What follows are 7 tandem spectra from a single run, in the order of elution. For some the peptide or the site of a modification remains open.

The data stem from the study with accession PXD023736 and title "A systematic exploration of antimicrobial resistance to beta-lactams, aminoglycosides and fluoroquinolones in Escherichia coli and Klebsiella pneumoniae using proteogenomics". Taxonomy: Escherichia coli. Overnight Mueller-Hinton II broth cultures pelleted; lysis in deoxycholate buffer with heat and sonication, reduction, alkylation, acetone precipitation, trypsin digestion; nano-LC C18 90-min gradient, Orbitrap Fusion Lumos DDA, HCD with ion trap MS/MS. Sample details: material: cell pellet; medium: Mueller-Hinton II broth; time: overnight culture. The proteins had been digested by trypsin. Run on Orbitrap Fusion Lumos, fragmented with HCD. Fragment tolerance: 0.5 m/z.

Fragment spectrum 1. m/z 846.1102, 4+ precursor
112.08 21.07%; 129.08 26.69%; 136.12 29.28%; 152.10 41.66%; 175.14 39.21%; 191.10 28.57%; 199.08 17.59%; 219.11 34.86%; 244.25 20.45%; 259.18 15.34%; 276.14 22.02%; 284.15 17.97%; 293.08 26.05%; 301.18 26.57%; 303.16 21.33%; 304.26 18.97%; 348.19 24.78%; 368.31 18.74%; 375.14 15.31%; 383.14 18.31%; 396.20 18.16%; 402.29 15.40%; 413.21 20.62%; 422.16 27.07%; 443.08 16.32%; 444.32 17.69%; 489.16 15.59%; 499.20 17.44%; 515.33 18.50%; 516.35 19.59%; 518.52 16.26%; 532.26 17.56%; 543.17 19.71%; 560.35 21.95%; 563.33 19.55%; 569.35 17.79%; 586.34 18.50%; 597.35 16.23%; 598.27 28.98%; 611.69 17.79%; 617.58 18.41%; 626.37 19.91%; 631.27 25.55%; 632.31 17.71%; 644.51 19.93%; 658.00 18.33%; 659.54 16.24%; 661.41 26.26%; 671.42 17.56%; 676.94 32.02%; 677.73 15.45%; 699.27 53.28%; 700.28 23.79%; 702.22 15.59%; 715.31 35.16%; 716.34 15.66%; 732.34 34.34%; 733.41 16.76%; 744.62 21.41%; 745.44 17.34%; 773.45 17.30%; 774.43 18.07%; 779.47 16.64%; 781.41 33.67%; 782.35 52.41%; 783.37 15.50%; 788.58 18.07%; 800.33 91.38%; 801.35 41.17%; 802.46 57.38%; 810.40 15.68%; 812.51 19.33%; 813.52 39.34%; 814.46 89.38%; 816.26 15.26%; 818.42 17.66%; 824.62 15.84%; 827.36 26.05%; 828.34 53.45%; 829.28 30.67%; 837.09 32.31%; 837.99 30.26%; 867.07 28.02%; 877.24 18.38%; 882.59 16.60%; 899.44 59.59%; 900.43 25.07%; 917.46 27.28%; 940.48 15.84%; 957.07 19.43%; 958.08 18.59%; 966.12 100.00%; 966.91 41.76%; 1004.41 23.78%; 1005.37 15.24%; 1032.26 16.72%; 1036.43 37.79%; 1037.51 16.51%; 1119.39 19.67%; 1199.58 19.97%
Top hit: MAEENKW(diox)TDNAEPTEDSSDYHVTTSQHAR
Assignment confidence: more likely than not, 70%
Competing matches: M(diox)AEENKWTDNAEPTEDSSDYHVTTSQHAR [less likely, 20%]
From protein: Translation initiation factor IF-2 (infB, P0A706) | Location: 209-237
Annotated peaks, taking the likeliest candidate: y1 = 175.14 | y3 = 383.14 | y5 = 598.27 | y6 = 699.27 | y7 = 800.33 | y8 = 899.44 | y9 = 1036.43 | y10 = 1199.58 | y14++ = 802.46 | y15++ = 867.07 | y16++ = 917.46 | y17++ = 966.12 | b9++ = 569.35 | b10++ = 626.37 | b21+++ = 828.34 | b4-H2O = 443.08 | b8-H2O = 1004.41 | b9-H2O = 1119.39 | immonium Y = 136.12 | y6 M+1 = 700.28 | y7 M+1 = 801.35 | y8 M+1 = 900.43 | y9 M+1 = 1037.51

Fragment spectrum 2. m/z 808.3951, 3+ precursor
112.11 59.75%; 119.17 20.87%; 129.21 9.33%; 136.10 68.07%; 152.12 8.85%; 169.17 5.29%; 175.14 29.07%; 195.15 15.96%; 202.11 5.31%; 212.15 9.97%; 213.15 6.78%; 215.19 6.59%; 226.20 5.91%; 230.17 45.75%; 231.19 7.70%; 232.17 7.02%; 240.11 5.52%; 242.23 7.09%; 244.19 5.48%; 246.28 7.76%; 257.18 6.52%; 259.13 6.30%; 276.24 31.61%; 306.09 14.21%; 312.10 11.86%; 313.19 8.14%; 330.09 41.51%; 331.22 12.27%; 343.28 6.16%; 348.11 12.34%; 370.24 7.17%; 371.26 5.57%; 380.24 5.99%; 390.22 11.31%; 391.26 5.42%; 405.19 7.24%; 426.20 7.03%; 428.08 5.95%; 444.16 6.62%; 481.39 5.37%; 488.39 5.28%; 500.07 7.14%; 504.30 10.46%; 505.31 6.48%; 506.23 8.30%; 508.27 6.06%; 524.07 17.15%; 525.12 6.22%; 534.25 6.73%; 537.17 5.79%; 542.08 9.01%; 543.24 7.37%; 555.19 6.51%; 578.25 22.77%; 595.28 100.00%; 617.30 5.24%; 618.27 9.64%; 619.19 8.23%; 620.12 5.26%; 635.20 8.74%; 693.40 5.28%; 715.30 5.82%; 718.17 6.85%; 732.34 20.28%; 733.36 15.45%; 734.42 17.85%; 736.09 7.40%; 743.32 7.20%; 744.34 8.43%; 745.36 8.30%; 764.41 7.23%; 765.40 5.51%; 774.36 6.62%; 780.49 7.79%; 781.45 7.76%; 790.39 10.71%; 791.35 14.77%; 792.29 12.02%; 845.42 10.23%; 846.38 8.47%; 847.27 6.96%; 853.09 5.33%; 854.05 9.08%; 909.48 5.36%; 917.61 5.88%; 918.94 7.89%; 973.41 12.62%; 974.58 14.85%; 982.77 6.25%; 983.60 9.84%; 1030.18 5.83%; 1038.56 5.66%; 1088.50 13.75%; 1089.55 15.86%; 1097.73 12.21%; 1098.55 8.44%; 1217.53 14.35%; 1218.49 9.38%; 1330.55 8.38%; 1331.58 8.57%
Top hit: TQTQLQQQHLEN(deam)QINNNSQR
Assignment confidence: about even, 55%
Competing matches: TQTQLQQQHLENQ(deam)INNNSQR [less likely, 20%]; TQTQLQQQHLENQINNN(deam)SQR [less likely, 5%]; TQTQLQQQHLENQIN(deam)NNSQR [less likely, 5%]
From protein: Uncharacterized protein YhhA (yhhA, P0ADX7) | Location: 60-79
Annotated peaks, taking the likeliest candidate: y1 = 175.14 | y2++ = 152.12 | y3 = 390.22 | y4 = 504.30 | y5 = 618.27 | y6 = 732.34 | y7 = 845.42 | y8 = 973.41 | y9 = 1088.50 | y10 = 1217.53 | y11 = 1330.55 | y12++ = 734.42 | y18++ = 1097.73 | b2 = 230.17 | y6-NH3 = 715.30 | b2-H2O = 212.15 | a2 = 202.11 | b10-H2O++ or b10-NH3++ = 595.28 | y10 M+1 = 1218.49 | y11 M+1 = 1331.58

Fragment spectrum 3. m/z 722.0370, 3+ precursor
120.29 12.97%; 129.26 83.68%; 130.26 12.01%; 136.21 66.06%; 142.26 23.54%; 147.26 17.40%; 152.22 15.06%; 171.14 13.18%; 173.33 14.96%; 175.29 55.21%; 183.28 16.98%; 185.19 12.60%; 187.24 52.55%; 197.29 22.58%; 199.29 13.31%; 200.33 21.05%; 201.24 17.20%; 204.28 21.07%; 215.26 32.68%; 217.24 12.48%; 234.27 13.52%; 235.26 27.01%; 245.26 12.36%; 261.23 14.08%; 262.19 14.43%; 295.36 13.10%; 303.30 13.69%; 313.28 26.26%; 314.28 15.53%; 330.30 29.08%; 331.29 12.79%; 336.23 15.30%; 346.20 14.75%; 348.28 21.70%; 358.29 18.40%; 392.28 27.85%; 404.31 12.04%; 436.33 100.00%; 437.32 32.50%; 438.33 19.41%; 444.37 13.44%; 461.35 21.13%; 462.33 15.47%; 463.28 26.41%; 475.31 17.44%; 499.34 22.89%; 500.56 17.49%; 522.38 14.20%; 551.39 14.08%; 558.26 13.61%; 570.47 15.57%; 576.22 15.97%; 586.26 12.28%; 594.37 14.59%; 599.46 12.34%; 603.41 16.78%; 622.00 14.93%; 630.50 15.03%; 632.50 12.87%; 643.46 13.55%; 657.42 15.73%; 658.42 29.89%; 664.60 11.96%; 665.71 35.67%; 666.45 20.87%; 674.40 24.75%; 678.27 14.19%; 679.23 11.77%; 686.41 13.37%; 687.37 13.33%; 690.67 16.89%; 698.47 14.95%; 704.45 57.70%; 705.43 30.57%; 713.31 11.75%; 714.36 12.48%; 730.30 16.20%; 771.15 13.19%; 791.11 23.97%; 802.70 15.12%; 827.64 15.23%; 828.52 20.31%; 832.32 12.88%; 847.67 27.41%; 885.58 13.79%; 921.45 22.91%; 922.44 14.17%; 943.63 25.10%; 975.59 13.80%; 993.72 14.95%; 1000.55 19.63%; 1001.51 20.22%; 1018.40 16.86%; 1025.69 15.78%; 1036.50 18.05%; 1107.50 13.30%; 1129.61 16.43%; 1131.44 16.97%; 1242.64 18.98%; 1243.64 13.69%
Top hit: LTDDDM(ox)TIIEGKRDQLVGK picked at isotope +1
Assignment confidence: almost certain, 99%
Modifications: oxidation on M6 | Calculated monoisotopic mass: 2162.0889 Da | Backbone bonds with an ion: 9 of 18 | From protein: UPF0337 protein YjbJ (yjbJ, P68207) | Location: 24-42
Annotated peaks: y1 = 147.26 | y2 = 204.28 | y3 = 303.30 | y8 = 943.63 | y10 = 1129.61 | y11++ = 622.00 | y14++ = 802.70 | y18++ = 1025.69 | b2 = 215.26 | b8 = 921.45 | y1-H2O = 129.26 | a2 = 187.24 | b3 or y6++ = 330.30 | b8 M+1 = 922.44

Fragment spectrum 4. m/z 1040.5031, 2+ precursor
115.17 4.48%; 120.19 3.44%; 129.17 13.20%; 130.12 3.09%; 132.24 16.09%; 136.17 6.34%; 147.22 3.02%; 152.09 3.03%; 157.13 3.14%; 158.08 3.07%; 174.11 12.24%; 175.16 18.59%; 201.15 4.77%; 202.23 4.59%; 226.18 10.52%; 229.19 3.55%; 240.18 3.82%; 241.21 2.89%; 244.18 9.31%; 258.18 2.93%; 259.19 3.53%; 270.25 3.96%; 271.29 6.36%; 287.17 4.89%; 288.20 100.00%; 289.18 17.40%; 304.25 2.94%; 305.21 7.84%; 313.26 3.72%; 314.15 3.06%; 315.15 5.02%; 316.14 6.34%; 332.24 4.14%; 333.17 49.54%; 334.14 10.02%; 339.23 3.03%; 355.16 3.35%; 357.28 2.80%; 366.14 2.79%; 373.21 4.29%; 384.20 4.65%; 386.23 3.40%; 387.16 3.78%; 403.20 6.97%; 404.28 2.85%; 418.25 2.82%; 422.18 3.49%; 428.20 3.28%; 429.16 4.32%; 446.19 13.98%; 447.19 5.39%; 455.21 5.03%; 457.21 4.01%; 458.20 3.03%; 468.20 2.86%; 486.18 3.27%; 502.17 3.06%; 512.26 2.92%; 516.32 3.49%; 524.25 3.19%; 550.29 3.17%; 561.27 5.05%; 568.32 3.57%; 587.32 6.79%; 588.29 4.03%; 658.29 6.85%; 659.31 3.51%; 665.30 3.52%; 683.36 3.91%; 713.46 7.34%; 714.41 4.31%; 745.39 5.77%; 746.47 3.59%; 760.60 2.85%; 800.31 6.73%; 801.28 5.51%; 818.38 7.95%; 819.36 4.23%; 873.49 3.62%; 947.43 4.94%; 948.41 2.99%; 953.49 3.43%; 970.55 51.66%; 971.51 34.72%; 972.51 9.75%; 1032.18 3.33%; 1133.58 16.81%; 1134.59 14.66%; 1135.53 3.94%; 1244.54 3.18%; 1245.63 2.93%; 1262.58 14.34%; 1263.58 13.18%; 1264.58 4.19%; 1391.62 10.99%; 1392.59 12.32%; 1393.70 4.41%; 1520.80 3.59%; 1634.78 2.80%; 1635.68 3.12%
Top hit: NW(diox)IDKEEYPQSAAIDLR
Assignment confidence: highly likely, 90%
Modifications: dioxidation on W2 | Calculated monoisotopic mass: 2078.9909 Da | Backbone bonds with an ion: 15 of 16
Annotated peaks: y1 = 175.16 | y2 = 288.20 | y3 = 403.20 | y4 = 516.32 | y5 = 587.32 | y6 = 658.29 | y7 = 745.39 | y8 = 873.49 | y9 = 970.55 | y10 = 1133.58 | y11 = 1262.58 | y12 = 1391.62 | y14 = 1634.78 | b2 = 333.17 | b3 = 446.19 | b4 = 561.27 | b6 = 818.38 | b7 = 947.43 | y1-H2O = 157.13 | y2-H2O = 270.25 | y3-NH3 = 386.23 | y11-H2O = 1244.54 | b2-H2O = 315.15 | b2-NH3 = 316.14 | b3-H2O = 428.20 | b3-NH3 = 429.16 | b6-H2O = 800.31 | a2 = 305.21 | a3 = 418.25 | immonium Y = 136.17 | b3 M+1 = 447.19 | y6 M+1 = 659.31 | y7 M+1 = 746.47 | b6 M+1 = 819.36 | b7 M+1 = 948.41 | y9 M+1 = 971.51 | y10 M+1 = 1134.59 | y11 M+1 = 1263.58 | y14 M+1 = 1635.68

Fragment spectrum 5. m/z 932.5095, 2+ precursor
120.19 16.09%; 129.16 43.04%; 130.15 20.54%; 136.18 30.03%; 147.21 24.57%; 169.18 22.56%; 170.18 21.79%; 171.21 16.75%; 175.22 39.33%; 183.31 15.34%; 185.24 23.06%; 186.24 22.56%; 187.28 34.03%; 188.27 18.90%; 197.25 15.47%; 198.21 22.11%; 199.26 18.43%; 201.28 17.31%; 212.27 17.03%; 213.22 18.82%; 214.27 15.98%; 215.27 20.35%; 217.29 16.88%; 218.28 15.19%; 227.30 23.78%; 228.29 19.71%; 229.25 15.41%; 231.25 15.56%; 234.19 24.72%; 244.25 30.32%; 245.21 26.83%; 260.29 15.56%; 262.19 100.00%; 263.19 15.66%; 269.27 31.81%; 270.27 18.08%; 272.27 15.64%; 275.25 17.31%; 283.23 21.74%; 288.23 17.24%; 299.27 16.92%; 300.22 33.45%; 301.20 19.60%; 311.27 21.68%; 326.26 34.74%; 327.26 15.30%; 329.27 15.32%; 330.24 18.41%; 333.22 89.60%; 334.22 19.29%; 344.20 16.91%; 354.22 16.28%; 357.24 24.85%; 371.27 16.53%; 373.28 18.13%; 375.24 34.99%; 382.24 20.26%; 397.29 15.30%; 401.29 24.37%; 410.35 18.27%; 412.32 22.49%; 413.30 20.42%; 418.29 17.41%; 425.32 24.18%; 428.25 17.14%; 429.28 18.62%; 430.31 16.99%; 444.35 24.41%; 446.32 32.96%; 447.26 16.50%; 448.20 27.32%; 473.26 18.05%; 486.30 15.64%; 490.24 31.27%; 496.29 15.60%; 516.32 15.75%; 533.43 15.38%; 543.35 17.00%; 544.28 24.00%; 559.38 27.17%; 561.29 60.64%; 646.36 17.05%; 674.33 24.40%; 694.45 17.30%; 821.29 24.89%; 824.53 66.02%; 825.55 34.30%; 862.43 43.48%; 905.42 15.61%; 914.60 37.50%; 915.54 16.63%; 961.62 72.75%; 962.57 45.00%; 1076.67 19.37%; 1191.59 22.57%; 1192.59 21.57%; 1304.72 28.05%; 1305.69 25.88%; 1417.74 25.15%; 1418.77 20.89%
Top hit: M(ox)NAIIIDDHPLAIAAIR picked at isotope +1
Assignment confidence: almost certain, 99%
Modifications: oxidation on M1 | Calculated monoisotopic mass: 1862.0084 Da | Backbone bonds with an ion: 12 of 16 | From protein: DNA-binding transcriptional activator EvgA (evgA, P0ACZ6) | Location: 1-17
Annotated peaks: y1 = 175.22 | y2 = 288.23 | y4 = 430.31 | y5 = 543.35 | y8 = 824.53 | y9 = 961.62 | y10 = 1076.67 | y11 = 1191.59 | y12 = 1304.72 | b2 = 262.19 | b3 = 333.22 | b4 = 446.32 | b5 = 559.38 | y4-H2O = 412.32 | b2-H2O = 244.25 | b4-H2O = 428.25 | b4-NH3 = 429.28 | a1 = 120.19 | a2 = 234.19 | a4 = 418.29 | y8 M+1 = 825.55 | y9 M+1 = 962.57 | y12 M+1 = 1305.69

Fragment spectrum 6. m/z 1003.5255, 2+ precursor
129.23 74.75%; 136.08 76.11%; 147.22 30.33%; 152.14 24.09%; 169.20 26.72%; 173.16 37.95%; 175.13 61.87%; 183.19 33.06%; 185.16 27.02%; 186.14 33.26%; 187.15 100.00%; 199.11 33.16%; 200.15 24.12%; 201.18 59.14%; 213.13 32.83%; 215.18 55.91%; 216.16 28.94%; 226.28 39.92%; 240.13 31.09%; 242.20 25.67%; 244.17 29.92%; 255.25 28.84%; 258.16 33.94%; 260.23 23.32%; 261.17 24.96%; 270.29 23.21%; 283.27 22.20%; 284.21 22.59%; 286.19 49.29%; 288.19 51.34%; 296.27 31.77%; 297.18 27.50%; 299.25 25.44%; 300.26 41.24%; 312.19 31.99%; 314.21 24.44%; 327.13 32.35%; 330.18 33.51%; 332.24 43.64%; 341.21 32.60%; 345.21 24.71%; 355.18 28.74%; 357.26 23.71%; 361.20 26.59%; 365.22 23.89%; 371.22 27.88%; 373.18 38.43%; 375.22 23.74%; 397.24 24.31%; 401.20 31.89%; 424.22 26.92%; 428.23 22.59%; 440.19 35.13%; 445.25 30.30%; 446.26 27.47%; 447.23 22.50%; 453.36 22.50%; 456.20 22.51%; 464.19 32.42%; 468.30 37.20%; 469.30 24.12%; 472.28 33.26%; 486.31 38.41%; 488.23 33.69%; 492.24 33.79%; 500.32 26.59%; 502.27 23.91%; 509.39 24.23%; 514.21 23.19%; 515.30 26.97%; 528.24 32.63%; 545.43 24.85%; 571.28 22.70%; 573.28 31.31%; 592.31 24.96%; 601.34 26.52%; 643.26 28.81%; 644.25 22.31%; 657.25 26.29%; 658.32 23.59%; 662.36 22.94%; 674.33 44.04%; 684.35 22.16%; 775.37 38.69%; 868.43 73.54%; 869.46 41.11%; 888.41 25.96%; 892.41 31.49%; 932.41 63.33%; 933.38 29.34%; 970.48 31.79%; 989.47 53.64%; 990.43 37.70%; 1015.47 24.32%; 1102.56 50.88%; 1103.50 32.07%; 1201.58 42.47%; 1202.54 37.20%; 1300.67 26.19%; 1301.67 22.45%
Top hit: TLVGN(deam)GYVVITITPSEGER
Assignment confidence: highly likely, 90%
Modifications: deamidation on N5 | Calculated monoisotopic mass: 2005.0368 Da | Backbone bonds with an ion: 13 of 18 | From protein: 33 kDa chaperonin (hslO, P0A6Y7) | Location: 106-124
Annotated peaks: y1 = 175.13 | y3 = 361.20 | y6 = 674.33 | y7 = 775.37 | y8 = 888.41 | y9 = 989.47 | y10 = 1102.56 | y11 = 1201.58 | y11++ = 601.34 | y12 = 1300.67 | b2 = 215.18 | b3 = 314.21 | b4 = 371.22 | b5 = 486.31 | y6-NH3 = 657.25 | b5-H2O = 468.30 | a2 = 187.15 | a3 = 286.19 | a6 = 515.30 | immonium Y = 136.08 | y9 M+1 = 990.43 | y10 M+1 = 1103.50 | y11 M+1 = 1202.54 | y12 M+1 = 1301.67

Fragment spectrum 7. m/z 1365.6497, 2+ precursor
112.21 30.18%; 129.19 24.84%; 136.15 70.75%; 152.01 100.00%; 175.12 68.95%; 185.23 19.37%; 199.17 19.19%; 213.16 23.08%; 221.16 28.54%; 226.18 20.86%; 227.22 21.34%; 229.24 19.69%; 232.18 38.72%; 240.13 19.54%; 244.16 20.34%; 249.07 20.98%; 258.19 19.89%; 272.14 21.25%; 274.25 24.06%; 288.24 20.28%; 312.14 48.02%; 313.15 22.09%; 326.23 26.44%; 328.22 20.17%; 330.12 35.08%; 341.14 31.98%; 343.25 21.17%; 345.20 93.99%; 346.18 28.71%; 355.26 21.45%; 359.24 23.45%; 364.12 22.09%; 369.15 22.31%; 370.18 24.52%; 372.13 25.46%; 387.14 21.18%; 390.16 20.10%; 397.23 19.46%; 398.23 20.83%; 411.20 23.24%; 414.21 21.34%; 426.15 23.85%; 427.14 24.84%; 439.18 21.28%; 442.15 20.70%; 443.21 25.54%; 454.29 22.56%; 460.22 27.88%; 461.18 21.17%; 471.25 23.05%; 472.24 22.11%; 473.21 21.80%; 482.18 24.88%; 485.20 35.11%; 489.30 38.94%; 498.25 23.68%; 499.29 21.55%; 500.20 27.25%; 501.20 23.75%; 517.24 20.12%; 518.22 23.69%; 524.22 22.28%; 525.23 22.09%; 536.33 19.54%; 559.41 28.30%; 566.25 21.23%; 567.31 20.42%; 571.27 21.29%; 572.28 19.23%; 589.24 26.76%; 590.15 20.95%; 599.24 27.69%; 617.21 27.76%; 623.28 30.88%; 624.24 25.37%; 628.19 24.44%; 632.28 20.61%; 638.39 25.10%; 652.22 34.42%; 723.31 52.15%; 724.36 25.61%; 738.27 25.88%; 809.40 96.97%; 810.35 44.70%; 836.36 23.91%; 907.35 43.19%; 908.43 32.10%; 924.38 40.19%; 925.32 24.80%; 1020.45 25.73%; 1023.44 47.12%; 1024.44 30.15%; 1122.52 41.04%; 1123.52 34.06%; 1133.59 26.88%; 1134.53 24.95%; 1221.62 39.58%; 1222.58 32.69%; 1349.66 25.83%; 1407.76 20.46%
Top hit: TFDN(deam)GVIC(cam)ASEQSVVVVDSVYDAVR
Assignment confidence: highly likely, 85%
Competing matches: TFDNGVIC(cam)ASEQ(deam)SVVVVDSVYDAVR [less likely, 5%]
Modifications: deamidation on N4 and carbamidomethylation on C8 | Calculated monoisotopic mass: 2729.2854 Da | Backbone bonds with an ion: 13 of 24 | From protein: Bifunctional aldehyde-alcohol dehydrogenase AdhE (adhE, P0A9Q8) | Location: 239-263
Annotated peaks, taking the likeliest candidate: y1 = 175.12 | y2 = 274.25 | y3 = 345.20 | y4 = 460.22 | y5 = 623.28 | y7 = 809.40 | y8 = 924.38 | y9 = 1023.44 | y10 = 1122.52 | y11 = 1221.62 | y13 = 1407.76 | b2 = 249.07 | b3 = 364.12 | y3-NH3 = 328.22 | y4-NH3 = 443.21 | y8-NH3 = 907.35 | b5-H2O = 518.22 | b6-H2O = 617.21 | a2 = 221.16 | immonium Y = 136.15 | y7 M+1 = 810.35 | y8 M+1 = 925.32 | y9 M+1 = 1024.44 | y10 M+1 = 1123.52 | y11 M+1 = 1222.58